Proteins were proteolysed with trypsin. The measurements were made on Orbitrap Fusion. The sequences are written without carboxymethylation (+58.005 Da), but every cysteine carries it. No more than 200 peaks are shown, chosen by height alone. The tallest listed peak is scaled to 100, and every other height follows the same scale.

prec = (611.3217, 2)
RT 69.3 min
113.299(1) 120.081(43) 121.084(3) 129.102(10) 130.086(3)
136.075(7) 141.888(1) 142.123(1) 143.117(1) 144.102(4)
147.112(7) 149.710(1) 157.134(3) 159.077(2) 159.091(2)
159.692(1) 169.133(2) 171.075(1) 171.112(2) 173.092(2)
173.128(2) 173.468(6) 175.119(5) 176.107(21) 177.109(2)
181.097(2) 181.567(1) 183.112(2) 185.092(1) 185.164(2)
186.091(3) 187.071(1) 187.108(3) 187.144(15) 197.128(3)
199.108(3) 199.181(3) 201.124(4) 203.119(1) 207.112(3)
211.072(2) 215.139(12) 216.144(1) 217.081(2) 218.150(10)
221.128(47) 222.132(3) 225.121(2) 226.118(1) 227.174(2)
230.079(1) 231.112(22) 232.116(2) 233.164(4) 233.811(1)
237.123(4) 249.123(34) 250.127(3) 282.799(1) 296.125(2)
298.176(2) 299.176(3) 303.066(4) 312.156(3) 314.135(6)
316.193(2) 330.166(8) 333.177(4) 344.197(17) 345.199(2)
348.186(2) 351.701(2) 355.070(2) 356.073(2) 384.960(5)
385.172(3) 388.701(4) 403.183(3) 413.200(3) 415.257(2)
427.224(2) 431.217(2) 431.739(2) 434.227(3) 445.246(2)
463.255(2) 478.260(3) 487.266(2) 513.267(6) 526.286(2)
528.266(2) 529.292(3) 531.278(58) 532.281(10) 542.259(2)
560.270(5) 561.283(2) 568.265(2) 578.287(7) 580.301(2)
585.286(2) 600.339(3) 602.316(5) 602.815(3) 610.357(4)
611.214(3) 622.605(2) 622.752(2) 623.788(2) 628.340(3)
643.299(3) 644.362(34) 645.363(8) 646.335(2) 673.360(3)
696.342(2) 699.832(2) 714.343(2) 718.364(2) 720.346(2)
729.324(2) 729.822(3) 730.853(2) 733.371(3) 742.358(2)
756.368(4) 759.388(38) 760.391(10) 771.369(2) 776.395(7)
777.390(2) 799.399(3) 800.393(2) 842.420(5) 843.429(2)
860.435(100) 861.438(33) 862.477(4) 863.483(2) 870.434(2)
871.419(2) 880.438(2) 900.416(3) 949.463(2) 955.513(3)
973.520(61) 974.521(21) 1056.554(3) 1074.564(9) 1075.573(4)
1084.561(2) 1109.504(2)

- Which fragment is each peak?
    860.435 y8
  973.520 y9
  531.278 y5
  221.128 a2
  120.081 imm F
  759.388 y7
  249.123 b2
  644.362 y6
  861.438 y8 13C
  231.112 b2-18
  974.521 y9 13C
  344.197 b3-18
  187.144 int. TI-28
  215.139 int. TI
  532.281 y5 13C
  760.391 y7 13C
  218.150 y2
  129.102 y1-18
  1074.564 y10
  330.166 int. ITD
  645.363 y6 13C
  147.112 y1
  578.287 b5
  314.135 int. PTD
  513.267 y5-18
  560.270 b5-18
  602.316 prec-18^2
  842.420 y8-18
  333.177 y3
  1075.573 y10 13C
  201.124 y2-17
  955.513 y9-18
  385.172 int. PTDA
  197.128 int. TI-18
  199.108 int. PT
  312.156 int. ITD-18
  250.127 b2 13C
  130.086 y1-17
  121.084 imm F 13C
  222.132 a2 13C
  602.815 prec-18^2 13C
  434.227 y4
  1056.554 y10-18
  673.360 b6-18
  478.260 y9-18^2
  463.255 b4
  445.246 b4-18
  345.199 b3-18 13C
  742.358 y7-17
  232.116 b2-18 13C
  431.217 int. TITD
  181.097 int. PT-18
  843.429 y8-18 13C
  487.266 y9^2
  171.112 int. PT-28
  217.081 int. TD
  159.077 int. DA-28
  296.125 int. PTD-18
  187.071 int. DA
  216.144 int. TI 13C

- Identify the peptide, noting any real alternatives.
  FTITDLPTDAK
Confidence: 0.99
Lower-ranked matches: none in contention

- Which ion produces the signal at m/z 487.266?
  The peak at m/z 487.266 is y9^2: the last 9 residues (ITDLPTDAK), charge 2+.

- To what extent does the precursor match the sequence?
  Expected m/z 611.3217; deviation 0.0 ppm.

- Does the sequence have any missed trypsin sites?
  No, none.

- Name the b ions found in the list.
  b2, b4 and b5.